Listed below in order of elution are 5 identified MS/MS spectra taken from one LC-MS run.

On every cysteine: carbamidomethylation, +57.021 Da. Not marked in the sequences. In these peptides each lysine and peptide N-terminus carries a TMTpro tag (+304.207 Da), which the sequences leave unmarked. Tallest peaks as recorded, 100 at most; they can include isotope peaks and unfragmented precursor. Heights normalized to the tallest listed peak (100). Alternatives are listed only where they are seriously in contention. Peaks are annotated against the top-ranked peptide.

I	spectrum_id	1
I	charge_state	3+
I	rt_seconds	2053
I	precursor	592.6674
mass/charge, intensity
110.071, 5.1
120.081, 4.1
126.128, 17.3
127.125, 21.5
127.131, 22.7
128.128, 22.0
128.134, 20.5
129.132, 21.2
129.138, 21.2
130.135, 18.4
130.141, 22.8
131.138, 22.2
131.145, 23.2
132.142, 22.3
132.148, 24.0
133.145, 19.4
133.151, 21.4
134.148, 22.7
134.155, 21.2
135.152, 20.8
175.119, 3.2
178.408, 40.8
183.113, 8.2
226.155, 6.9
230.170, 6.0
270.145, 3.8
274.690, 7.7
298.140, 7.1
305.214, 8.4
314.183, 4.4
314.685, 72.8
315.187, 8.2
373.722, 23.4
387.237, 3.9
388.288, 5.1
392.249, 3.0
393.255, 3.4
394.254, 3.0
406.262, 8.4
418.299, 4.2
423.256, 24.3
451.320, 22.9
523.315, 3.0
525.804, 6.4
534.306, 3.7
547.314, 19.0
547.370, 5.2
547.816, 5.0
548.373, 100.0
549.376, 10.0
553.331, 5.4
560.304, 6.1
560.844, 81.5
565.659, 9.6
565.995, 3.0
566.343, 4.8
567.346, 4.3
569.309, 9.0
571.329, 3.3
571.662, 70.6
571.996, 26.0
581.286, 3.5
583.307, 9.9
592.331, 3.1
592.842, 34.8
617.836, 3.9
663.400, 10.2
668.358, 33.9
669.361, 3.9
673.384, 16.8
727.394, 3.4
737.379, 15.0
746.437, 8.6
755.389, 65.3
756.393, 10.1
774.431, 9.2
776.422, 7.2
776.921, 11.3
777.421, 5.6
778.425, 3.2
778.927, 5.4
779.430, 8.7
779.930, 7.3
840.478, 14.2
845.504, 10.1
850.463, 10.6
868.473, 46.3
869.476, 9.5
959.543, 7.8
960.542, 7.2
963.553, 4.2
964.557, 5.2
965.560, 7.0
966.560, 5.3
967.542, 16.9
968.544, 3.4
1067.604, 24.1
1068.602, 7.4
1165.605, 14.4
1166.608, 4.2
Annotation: {"126.128": "reporter ion", "127.125": "reporter ion", "127.131": "reporter ion", "128.128": "reporter ion", "128.134": "reporter ion", "129.132": "reporter ion", "129.138": "reporter ion", "130.135": "reporter ion", "130.141": "reporter ion", "131.138": "reporter ion", "131.145": "reporter ion", "132.142": "reporter ion", "132.148": "reporter ion", "133.145": "reporter ion", "133.151": "reporter ion", "134.148": "reporter ion", "134.155": "reporter ion", "135.152": "reporter ion", "305.214": "tag ion", "392.249": "b1", "451.320": "y1", "525.804": "y6-NH3(2+)", "534.306": "y6(2+)", "1067.604": "y6", "1068.602": "y6 13C"}
Peptide call: SSVMLLDQM(ox)K (85%)

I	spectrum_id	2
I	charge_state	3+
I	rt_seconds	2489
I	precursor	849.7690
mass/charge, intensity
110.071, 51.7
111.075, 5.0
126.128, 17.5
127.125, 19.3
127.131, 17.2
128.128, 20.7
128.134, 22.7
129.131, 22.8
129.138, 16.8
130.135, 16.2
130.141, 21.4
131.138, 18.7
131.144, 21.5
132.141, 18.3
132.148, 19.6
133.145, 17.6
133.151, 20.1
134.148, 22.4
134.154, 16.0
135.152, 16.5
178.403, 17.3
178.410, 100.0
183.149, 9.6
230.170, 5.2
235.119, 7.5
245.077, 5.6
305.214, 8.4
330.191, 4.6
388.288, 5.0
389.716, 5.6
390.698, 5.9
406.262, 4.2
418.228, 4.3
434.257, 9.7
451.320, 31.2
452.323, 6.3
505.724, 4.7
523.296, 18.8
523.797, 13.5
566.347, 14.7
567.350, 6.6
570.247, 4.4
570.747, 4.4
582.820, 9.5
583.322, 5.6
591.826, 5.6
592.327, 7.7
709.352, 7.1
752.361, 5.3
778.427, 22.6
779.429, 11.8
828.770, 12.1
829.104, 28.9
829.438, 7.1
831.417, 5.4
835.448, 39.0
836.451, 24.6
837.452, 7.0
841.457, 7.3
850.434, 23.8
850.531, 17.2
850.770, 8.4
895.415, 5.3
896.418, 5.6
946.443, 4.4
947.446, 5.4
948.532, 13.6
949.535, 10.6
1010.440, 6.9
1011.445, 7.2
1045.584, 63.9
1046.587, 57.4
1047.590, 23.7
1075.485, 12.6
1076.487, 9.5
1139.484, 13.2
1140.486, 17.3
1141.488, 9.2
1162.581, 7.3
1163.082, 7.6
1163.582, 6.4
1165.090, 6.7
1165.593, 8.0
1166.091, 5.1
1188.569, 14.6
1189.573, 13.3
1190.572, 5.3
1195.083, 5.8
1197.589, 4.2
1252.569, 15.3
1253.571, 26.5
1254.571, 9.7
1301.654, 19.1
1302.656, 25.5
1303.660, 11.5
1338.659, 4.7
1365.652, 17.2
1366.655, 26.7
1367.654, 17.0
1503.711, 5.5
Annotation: {"110.071": "imm. H", "111.075": "imm. H 13C", "126.128": "reporter ion", "127.125": "reporter ion", "127.131": "reporter ion", "128.128": "reporter ion", "128.134": "reporter ion", "129.131": "reporter ion", "129.138": "reporter ion", "130.135": "reporter ion", "130.141": "reporter ion", "131.138": "reporter ion", "131.144": "reporter ion", "132.141": "reporter ion", "132.148": "reporter ion", "133.145": "reporter ion", "133.151": "reporter ion", "134.148": "reporter ion", "134.154": "reporter ion", "135.152": "reporter ion", "235.119": "internal HP", "245.077": "internal DE", "305.214": "tag ion", "389.716": "y4(2+)", "406.262": "a1", "418.228": "y5(2+)", "434.257": "b1", "451.320": "y1", "452.323": "y1 13C", "523.296": "y7(2+)", "523.797": "y7(2+) 13C", "566.347": "y2", "567.350": "y2 13C", "582.820": "y8-H2O(2+)", "583.322": "y8-H2O(2+) 13C", "591.826": "y8(2+)", "592.327": "y8(2+) 13C", "709.352": "b3", "778.427": "y4", "779.429": "y4 13C", "831.417": "b5-CH4SO", "835.448": "y5", "836.451": "y5 13C", "837.452": "y5 13C2", "895.415": "b5", "896.418": "b5 13C", "946.443": "b6-CH4SO", "948.532": "y6", "949.535": "y6 13C", "1010.440": "b6", "1011.445": "b6 13C", "1045.584": "y7", "1046.587": "y7 13C", "1047.590": "y7 13C2", "1075.485": "b7-CH4SO", "1076.487": "b7-CH4SO 13C", "1139.484": "b7", "1140.486": "b7 13C", "1141.488": "b7 13C2", "1188.569": "b8-CH4SO", "1189.573": "b8-CH4SO 13C", "1190.572": "b8-CH4SO 13C2", "1252.569": "b8", "1301.654": "b9-CH4SO", "1302.656": "b9-CH4SO 13C", "1303.660": "b9-CH4SO 13C2", "1365.652": "b9", "1366.655": "b9 13C", "1367.654": "b9 13C2"}
Peptide call: EM(ox)QADDELLHPLGPDDK (99%)

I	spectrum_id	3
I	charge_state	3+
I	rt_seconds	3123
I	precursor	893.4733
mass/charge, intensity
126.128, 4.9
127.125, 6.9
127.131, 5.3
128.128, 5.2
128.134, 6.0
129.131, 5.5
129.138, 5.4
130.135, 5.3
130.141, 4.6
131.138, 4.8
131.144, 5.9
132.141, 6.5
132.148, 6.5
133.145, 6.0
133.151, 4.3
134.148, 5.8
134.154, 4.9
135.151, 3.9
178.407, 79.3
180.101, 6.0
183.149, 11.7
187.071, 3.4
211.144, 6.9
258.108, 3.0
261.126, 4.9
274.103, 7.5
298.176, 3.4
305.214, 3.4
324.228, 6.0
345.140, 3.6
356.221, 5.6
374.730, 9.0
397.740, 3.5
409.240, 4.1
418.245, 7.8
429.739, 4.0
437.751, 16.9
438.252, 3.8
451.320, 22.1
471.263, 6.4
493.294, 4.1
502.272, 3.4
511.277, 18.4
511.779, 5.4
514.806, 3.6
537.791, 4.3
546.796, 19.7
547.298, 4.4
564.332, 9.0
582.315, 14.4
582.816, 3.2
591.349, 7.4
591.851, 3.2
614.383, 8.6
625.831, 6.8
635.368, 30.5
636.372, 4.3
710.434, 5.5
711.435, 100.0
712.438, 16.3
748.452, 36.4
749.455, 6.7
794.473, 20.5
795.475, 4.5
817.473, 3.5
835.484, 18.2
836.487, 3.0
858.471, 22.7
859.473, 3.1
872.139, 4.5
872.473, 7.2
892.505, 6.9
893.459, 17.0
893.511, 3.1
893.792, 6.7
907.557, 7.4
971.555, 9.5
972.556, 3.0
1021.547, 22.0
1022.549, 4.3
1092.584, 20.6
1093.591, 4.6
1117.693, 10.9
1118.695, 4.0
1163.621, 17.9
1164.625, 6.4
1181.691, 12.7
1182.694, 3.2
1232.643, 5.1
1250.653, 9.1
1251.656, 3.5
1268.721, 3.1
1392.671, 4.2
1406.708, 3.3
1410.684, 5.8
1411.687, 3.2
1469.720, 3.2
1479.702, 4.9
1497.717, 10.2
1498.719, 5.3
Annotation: {"126.128": "reporter ion", "127.125": "reporter ion", "127.131": "reporter ion", "128.128": "reporter ion", "128.134": "reporter ion", "129.131": "reporter ion", "129.138": "reporter ion", "130.135": "reporter ion", "130.141": "reporter ion", "131.138": "reporter ion", "131.144": "reporter ion", "132.141": "reporter ion", "132.148": "reporter ion", "133.145": "reporter ion", "133.151": "reporter ion", "134.148": "reporter ion", "134.154": "reporter ion", "135.151": "reporter ion", "183.149": "internal PI-CO", "187.071": "internal GE", "211.144": "internal PI", "258.108": "internal GEA", "261.126": "internal IM(ox)", "274.103": "internal SGE", "298.176": "internal SPI", "305.214": "tag ion", "324.228": "internal PII", "345.140": "internal SGEA", "356.221": "y3(2+)", "397.740": "y4-CH4SO(2+)", "429.739": "y4(2+)", "451.320": "y1", "471.263": "internal PIIM(ox)", "493.294": "b2", "564.332": "b3", "591.349": "y7(2+)", "591.851": "y7(2+) 13C", "614.383": "y2", "635.368": "b4", "636.372": "b4 13C", "711.435": "y3", "712.438": "y3 13C", "748.452": "b5", "749.455": "b5 13C", "794.473": "y4-CH4SO", "795.475": "y4-CH4SO 13C", "817.473": "b6-H2O", "835.484": "b6", "836.487": "b6 13C", "858.471": "y4", "859.473": "y4 13C", "872.139": "precursor-CH4SO(3+)", "872.473": "precursor-CH4SO(3+) 13C", "907.557": "y5-CH4SO", "971.555": "y5", "972.556": "y5 13C", "1021.547": "b8", "1022.549": "b8 13C", "1092.584": "b9", "1093.591": "b9 13C", "1117.693": "y7-CH4SO", "1118.695": "y7-CH4SO 13C", "1163.621": "b10", "1164.625": "b10 13C", "1181.691": "y7", "1182.694": "y7 13C", "1232.643": "b11-H2O", "1250.653": "b11", "1251.656": "b11 13C", "1268.721": "y8", "1392.671": "b12-H2O", "1410.684": "b12", "1411.687": "b12 13C", "1469.720": "a13", "1479.702": "b13-H2O", "1497.717": "b13", "1498.719": "b13 13C"}
Peptide call: STAALSGEAASCSPIIM(ox)PYK (99%)

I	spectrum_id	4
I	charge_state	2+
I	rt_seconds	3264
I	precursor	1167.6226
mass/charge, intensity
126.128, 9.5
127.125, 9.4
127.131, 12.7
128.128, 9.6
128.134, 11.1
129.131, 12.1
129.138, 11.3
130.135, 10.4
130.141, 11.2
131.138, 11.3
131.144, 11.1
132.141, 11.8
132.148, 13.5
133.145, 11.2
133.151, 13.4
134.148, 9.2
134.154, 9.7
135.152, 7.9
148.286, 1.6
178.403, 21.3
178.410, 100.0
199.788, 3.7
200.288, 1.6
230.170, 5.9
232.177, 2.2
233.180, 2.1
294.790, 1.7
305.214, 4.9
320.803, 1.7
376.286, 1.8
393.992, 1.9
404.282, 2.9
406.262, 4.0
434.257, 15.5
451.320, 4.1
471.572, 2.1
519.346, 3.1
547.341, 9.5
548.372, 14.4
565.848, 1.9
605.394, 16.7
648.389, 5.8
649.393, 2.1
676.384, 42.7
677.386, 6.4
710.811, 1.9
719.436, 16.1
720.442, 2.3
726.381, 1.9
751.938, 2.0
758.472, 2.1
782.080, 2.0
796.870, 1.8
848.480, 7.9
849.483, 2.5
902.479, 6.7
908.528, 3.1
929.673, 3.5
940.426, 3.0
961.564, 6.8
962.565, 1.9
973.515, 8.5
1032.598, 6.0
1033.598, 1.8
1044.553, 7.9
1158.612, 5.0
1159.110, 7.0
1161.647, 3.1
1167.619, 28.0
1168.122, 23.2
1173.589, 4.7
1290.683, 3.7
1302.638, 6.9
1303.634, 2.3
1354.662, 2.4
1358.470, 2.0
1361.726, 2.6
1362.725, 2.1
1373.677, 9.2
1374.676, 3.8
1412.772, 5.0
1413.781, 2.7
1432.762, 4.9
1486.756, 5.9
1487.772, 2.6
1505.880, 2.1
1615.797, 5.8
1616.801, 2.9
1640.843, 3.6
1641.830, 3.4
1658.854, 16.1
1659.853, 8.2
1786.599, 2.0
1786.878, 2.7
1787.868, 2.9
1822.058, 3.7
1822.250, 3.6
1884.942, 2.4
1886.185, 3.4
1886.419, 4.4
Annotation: {"126.128": "reporter ion", "127.125": "reporter ion", "127.131": "reporter ion", "128.128": "reporter ion", "128.134": "reporter ion", "129.131": "reporter ion", "129.138": "reporter ion", "130.135": "reporter ion", "130.141": "reporter ion", "131.138": "reporter ion", "131.144": "reporter ion", "132.141": "reporter ion", "132.148": "reporter ion", "133.145": "reporter ion", "133.151": "reporter ion", "134.148": "reporter ion", "134.154": "reporter ion", "135.152": "reporter ion", "305.214": "tag ion", "406.262": "a1", "434.257": "b1", "451.320": "y1", "519.346": "a2", "547.341": "b2", "548.372": "y2", "605.394": "y3", "648.389": "a3", "649.393": "a3 13C", "676.384": "b3", "677.386": "b3 13C", "719.436": "y4", "720.442": "y4 13C", "848.480": "y5", "849.483": "y5 13C", "902.479": "b5", "961.564": "y6", "962.565": "y6 13C", "973.515": "b6", "1032.598": "y7", "1033.598": "y7 13C", "1044.553": "b7", "1158.612": "precursor-H2O(2+)", "1159.110": "precursor-H2O(2+) 13C", "1161.647": "y8", "1167.619": "precursor(2+)", "1168.122": "precursor(2+) 13C", "1173.589": "b8", "1290.683": "y9", "1302.638": "b9", "1303.634": "b9 13C", "1361.726": "y10", "1362.725": "y10 13C", "1373.677": "b10", "1374.676": "b10 13C", "1432.762": "y11", "1486.756": "b11", "1487.772": "b11 13C", "1615.797": "b12", "1616.801": "b12 13C", "1640.843": "y13-H2O", "1658.854": "y13", "1659.853": "y13 13C", "1786.878": "b14", "1787.868": "b14 13C"}
Peptide call: ELEPEAAEEALENGPK (99%)

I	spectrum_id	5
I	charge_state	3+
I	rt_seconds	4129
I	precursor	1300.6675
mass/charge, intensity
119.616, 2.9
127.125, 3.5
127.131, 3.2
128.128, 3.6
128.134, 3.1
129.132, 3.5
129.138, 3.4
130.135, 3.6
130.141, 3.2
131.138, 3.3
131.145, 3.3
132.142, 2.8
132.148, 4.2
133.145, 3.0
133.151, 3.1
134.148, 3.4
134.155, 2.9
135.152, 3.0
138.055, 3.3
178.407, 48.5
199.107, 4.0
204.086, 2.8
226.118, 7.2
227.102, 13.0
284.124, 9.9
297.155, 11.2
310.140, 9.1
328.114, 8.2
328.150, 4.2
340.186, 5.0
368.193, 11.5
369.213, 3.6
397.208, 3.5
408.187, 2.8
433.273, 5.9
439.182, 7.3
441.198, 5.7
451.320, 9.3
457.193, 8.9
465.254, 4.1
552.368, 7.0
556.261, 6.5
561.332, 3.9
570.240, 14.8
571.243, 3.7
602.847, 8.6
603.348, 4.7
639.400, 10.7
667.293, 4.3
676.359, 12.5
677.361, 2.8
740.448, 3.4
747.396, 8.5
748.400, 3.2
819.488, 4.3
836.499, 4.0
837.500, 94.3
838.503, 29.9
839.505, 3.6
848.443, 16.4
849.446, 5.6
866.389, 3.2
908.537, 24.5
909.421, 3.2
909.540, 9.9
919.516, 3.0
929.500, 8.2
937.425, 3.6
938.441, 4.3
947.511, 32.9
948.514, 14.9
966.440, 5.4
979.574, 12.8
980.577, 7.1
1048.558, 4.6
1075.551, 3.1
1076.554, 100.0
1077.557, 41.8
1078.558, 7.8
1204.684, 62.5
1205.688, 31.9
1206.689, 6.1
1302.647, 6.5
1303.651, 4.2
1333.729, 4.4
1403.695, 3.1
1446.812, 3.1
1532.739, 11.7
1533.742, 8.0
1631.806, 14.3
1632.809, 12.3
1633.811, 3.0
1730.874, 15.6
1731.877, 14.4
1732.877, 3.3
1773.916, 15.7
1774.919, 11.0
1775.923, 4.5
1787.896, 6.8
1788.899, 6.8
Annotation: {"127.125": "reporter ion", "127.131": "reporter ion", "128.128": "reporter ion", "128.134": "reporter ion", "129.132": "reporter ion", "129.138": "reporter ion", "130.135": "reporter ion", "130.141": "reporter ion", "131.138": "reporter ion", "131.145": "reporter ion", "132.142": "reporter ion", "132.148": "reporter ion", "133.145": "reporter ion", "133.151": "reporter ion", "134.148": "reporter ion", "134.155": "reporter ion", "135.152": "reporter ion", "199.107": "internal PT", "226.118": "internal PQ", "227.102": "internal EP", "284.124": "internal GPE", "297.155": "internal PQA", "310.140": "internal PET-H2O", "328.114": "internal PDD", "328.150": "internal PET", "340.186": "internal PEL", "368.193": "internal PQAA", "397.208": "internal GPEL", "433.273": "b1", "441.198": "internal LPDD", "451.320": "y1", "457.193": "internal EPET", "552.368": "y2", "556.261": "internal PETEV", "561.332": "b2", "570.240": "internal PDDLE", "571.243": "internal PDDLE 13C", "602.847": "y9(2+)", "603.348": "y9(2+) 13C", "639.400": "y3", "667.293": "internal PELPDD", "676.359": "b3", "677.361": "b3 13C", "740.448": "y4", "747.396": "b4", "748.400": "b4 13C", "819.488": "y5-H2O", "837.500": "y5", "838.503": "y5 13C", "839.505": "y5 13C2", "848.443": "b5", "849.446": "b5 13C", "908.537": "y6", "909.540": "y6 13C", "919.516": "a6", "929.500": "b6-H2O", "947.511": "b6", "948.514": "b6 13C", "979.574": "y7", "980.577": "y7 13C", "1048.558": "a7", "1075.551": "y28(3+)", "1076.554": "b7", "1077.557": "b7 13C", "1078.558": "b7 13C2", "1204.684": "y9", "1205.688": "y9 13C", "1206.689": "y9 13C2", "1302.647": "b9", "1303.651": "b9 13C", "1333.729": "y10", "1403.695": "b10", "1446.812": "y11", "1532.739": "b11", "1533.742": "b11 13C", "1631.806": "b12", "1632.809": "b12 13C", "1633.811": "b12 13C2", "1730.874": "b13", "1731.877": "b13 13C", "1732.877": "b13 13C2", "1773.916": "y14", "1774.919": "y14 13C", "1775.923": "y14 13C2", "1787.896": "b14", "1788.899": "b14 13C"}
Peptide call: QQDATVEPETEVVGPELPDDLEPQAAPTSTK (99%)

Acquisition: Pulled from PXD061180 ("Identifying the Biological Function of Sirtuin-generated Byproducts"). Taxonomy: Homo sapiens. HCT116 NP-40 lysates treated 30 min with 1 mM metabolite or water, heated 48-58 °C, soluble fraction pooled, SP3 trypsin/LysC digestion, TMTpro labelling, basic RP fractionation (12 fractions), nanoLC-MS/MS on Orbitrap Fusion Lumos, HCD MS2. Sample details: strain: HCT116; material: cell lysate; extract: soluble fraction after 48-58 °C heat gradient; multiplexed treatments: water control, O-acetyl-ADP-ribose, ADP-ribose, nicotinamide, NAD, AMP (1 mM each). The sample was digested using trypsin. Acquired on Orbitrap Fusion Lumos with HCD.